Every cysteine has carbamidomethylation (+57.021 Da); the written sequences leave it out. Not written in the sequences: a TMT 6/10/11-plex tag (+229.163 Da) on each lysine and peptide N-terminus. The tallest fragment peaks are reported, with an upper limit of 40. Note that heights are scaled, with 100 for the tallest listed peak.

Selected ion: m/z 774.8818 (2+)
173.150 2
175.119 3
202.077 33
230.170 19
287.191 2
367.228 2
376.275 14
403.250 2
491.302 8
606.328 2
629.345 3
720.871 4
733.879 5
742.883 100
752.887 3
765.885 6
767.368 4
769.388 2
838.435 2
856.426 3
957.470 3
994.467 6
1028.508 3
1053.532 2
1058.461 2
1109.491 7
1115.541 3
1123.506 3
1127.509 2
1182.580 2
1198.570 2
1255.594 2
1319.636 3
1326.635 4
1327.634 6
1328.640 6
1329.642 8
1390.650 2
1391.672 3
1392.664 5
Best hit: GM(ox)SATSYDDK - 99%
Modifications: oxidation on M2 | Chemical formula: C59[13C]8H107N13[15N]2O24S | Theoretical neutral mass: 1547.7543 Da | Error: -3.4 ppm | Intensity explained: 61% | Cleavages seen: 9 of 9 | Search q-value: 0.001
What each peak is: 230.17 = whole tag, 287.19 = b1, 376.28 = y1, 491.30 = y2, 606.33 = y3, 629.35 = b5-CH4SO, 742.88 = p-CH4SO++, 769.39 = y4, 856.43 = y5, 957.47 = y6, 994.47 = b8-CH4SO, 1028.51 = y7, 1058.46 = b8, 1109.49 = b9-CH4SO, 1115.54 = y8, 1198.57 = y9-CH4SO

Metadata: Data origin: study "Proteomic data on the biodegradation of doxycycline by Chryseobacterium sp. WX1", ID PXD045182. The sample was taken from Chryseobacterium sp. P567. Sample details: strain: WX1; material: cells; time: 24 h; medium: doxycycline degradation medium. The digest was prepared with trypsin. MS instrument: Orbitrap Exploris 480 | fragmentation: HCD.